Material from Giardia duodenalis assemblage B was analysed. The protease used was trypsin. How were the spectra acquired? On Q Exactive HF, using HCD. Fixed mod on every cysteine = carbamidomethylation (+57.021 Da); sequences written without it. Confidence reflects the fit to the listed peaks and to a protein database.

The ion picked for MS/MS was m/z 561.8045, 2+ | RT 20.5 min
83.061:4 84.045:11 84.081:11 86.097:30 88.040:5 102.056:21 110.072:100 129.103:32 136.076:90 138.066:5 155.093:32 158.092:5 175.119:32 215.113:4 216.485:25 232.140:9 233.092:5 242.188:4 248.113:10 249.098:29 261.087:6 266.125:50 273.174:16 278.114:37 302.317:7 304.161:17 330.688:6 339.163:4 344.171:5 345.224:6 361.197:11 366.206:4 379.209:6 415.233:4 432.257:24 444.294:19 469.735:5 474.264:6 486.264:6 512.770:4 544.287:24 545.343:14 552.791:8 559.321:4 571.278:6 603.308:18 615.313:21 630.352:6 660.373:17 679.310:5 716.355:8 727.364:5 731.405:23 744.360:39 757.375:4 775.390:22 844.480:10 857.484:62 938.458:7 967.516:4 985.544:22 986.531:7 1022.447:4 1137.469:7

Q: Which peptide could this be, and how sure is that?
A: HQLNADIVGR
Assignment confidence: 0.99

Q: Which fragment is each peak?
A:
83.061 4 unknown
84.045 11 immonium Q-NH3
84.081 11 unknown
86.097 30 immonium L/I
88.040 5 immonium D
102.056 21 unknown
110.072 100 immonium H
129.103 32 unknown
136.076 90 unknown
138.066 5 unknown
155.093 32 unknown
158.092 5 y1-NH3+
175.119 32 y1+
215.113 4 y2-NH3+
216.485 25 unknown
232.140 9 y2+
233.092 5 unknown
242.188 4 unknown
248.113 10 b2-H2O+
249.098 29 b2-NH3+
261.087 6 unknown
266.125 50 b2+
273.174 16 unknown
278.114 37 unknown
302.317 7 unknown
304.161 17 unknown
330.688 6 unknown
339.163 4 unknown
344.171 5 unknown
345.224 6 unknown
361.197 11 b3-H2O+
366.206 4 unknown
379.209 6 b3+
415.233 4 unknown
432.257 24 unknown
444.294 19 y4+
469.735 5 unknown
474.264 6 unknown
486.264 6 unknown
512.770 4 unknown
544.287 24 unknown
545.343 14 unknown
552.791 8 unknown
559.321 4 y5+
571.278 6 unknown
603.308 18 unknown
615.313 21 unknown
630.352 6 y6+
660.373 17 unknown
679.310 5 b6+
716.355 8 unknown
727.364 5 unknown
731.405 23 unknown
744.360 39 unknown
757.375 4 unknown
775.390 22 unknown
844.480 10 unknown
857.484 62 y8+
938.458 7 unknown
967.516 4 unknown
985.544 22 y9+
986.531 7 unknown
1022.447 4 unknown
1137.469 7 unknown